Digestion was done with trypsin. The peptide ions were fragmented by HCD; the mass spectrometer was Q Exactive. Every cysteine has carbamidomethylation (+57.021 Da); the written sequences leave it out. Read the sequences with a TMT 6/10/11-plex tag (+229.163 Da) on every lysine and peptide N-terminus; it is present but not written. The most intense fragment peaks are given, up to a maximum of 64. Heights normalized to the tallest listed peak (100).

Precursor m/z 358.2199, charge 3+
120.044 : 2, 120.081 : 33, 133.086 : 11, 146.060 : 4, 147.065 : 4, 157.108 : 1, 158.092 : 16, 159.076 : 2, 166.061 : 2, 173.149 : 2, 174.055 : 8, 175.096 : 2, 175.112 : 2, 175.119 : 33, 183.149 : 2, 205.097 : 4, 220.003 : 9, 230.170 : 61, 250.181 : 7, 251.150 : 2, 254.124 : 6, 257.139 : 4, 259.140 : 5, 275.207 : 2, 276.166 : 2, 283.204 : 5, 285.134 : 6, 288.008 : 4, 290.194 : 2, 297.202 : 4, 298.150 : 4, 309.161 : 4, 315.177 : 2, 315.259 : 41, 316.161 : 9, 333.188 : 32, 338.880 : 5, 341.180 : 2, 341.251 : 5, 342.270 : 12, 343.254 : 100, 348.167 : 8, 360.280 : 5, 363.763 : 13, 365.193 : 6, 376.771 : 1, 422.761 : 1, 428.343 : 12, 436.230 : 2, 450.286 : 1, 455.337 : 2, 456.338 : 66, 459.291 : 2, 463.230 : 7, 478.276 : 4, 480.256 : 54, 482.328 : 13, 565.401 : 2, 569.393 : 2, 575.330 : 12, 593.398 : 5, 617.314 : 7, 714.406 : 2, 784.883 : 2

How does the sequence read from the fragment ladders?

The neutral mass calculated from the precursor m/z 358.2199 and charge 3+ is 1071.638 Da.

y series, reading in from the C-terminus, initial value water plus a proton (19.018):
y1 175.119: +156.101 = R
y2 276.166: +101.047 = T
y3 333.188: +57.022 = G
y4 480.256: +147.068 = F
y5 617.314: +137.058 = H
What remains between the final y ion and the whole peptide (MH+)? 455.33 = maybe L/I + L/I, after taking off the terminal +229.16

From a start of one proton (1.007), the b ions read from the N-terminal end:
b1 343.254: +342.247 = L/I with the terminal +229.16
b2 456.338: +113.084 = L/I
b3 593.398: +137.060 = H

The peptide assignment is IIHFGTR, for which the calculated mass is 1071.639 Da. These steps cannot tell L from I.

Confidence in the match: confident
Marked peaks:
175.119,y_1
276.166,y_2
333.188,y_3
480.256,y_4
617.314,y_5
309.161,y_5^2+
343.254,b_1
456.338,b_2
593.398,b_3
297.202,b_3^2+
157.108,y_1-H2O
158.092,y_1-NH3
259.140,y_2-NH3
315.177,y_3-H2O
316.161,y_3-NH3
463.230,y_4-NH3
315.259,a_1
428.343,a_2
565.401,a_3
159.076,internal GT
205.097,internal FG
251.150,internal IH
257.139,internal HF-CO
285.134,internal HF
120.081,imm F
230.170,tag ion